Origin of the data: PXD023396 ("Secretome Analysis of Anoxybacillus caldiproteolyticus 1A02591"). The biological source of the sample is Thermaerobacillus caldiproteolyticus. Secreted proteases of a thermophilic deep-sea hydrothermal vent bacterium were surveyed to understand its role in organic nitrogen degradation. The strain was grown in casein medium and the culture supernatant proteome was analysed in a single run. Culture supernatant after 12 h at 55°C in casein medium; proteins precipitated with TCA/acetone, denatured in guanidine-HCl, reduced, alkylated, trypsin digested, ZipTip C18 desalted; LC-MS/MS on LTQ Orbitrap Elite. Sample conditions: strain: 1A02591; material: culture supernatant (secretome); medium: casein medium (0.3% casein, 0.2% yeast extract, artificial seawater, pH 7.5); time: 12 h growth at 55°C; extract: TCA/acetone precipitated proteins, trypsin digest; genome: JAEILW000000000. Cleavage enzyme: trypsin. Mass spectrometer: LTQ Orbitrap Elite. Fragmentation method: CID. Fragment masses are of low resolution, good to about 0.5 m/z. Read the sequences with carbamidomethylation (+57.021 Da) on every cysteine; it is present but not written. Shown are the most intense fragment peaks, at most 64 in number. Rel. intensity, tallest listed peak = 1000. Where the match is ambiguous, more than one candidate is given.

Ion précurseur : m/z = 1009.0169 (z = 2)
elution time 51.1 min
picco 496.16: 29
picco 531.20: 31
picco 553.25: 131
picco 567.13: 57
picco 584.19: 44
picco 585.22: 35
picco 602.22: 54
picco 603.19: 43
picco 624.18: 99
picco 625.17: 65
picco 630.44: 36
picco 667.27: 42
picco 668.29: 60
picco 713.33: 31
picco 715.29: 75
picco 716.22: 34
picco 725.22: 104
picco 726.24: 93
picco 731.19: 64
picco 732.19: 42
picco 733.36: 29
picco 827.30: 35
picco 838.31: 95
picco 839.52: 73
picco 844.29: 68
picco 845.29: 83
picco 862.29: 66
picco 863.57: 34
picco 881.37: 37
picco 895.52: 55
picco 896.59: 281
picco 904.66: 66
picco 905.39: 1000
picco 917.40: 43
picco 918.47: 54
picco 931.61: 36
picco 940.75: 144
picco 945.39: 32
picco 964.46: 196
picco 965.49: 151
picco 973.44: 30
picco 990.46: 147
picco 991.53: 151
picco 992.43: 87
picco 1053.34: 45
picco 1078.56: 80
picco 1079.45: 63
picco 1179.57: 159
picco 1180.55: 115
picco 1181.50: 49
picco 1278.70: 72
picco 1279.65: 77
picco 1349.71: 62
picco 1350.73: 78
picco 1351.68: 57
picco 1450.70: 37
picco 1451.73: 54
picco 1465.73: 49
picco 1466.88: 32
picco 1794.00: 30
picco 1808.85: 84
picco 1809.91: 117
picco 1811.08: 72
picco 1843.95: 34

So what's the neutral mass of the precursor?
M = (m/z − 1.00728) × 2 = 2016.019 Da.

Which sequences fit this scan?
HAPNFTAVTNPTVNSYKR, almost certain

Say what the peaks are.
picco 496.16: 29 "unknown"
picco 531.20: 31 "unknown"
picco 553.25: 131 "y4"
picco 567.13: 57 "b5"
picco 584.19: 44 "unknown"
picco 585.22: 35 "unknown"
picco 602.22: 54 "unknown"
picco 603.19: 43 "unknown"
picco 624.18: 99 "unknown"
picco 625.17: 65 "unknown"
picco 630.44: 36 "unknown"
picco 667.27: 42 "y5"
picco 668.29: 60 "b6"
picco 713.33: 31 "unknown"
picco 715.29: 75 "unknown"
picco 716.22: 34 "unknown"
picco 725.22: 104 "unknown"
picco 726.24: 93 "unknown"
picco 731.19: 64 "unknown"
picco 732.19: 42 "unknown"
picco 733.36: 29 "unknown"
picco 827.30: 35 "unknown"
picco 838.31: 95 "b8"
picco 839.52: 73 "unknown"
picco 844.29: 68 "unknown"
picco 845.29: 83 "unknown"
picco 862.29: 66 "unknown"
picco 863.57: 34 "unknown"
picco 881.37: 37 "unknown"
picco 895.52: 55 "unknown"
picco 896.59: 281 "unknown"
picco 904.66: 66 "unknown"
picco 905.39: 1000 "y16^2+"
picco 917.40: 43 "unknown"
picco 918.47: 54 "unknown"
picco 931.61: 36 "unknown"
picco 940.75: 144 "y17^2+"
picco 945.39: 32 "unknown"
picco 964.46: 196 "y8"
picco 965.49: 151 "y8 isotope"
picco 973.44: 30 "unknown"
picco 990.46: 147 "unknown"
picco 991.53: 151 "unknown"
picco 992.43: 87 "unknown"
picco 1053.34: 45 "b10"
picco 1078.56: 80 "y9"
picco 1079.45: 63 "y9 isotope"
picco 1179.57: 159 "y10"
picco 1180.55: 115 "y10 isotope"
picco 1181.50: 49 "unknown"
picco 1278.70: 72 "y11"
picco 1279.65: 77 "unknown"
picco 1349.71: 62 "y12"
picco 1350.73: 78 "b13"
picco 1351.68: 57 "b13 isotope"
picco 1450.70: 37 "y13"
picco 1451.73: 54 "unknown"
picco 1465.73: 49 "unknown"
picco 1466.88: 32 "unknown"
picco 1794.00: 30 "unknown"
picco 1808.85: 84 "y16"
picco 1809.91: 117 "unknown"
picco 1811.08: 72 "unknown"
picco 1843.95: 34 "unknown"

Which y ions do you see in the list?
y4, y5, y8, y9, y10, y11, y12, y13, y16 and y17.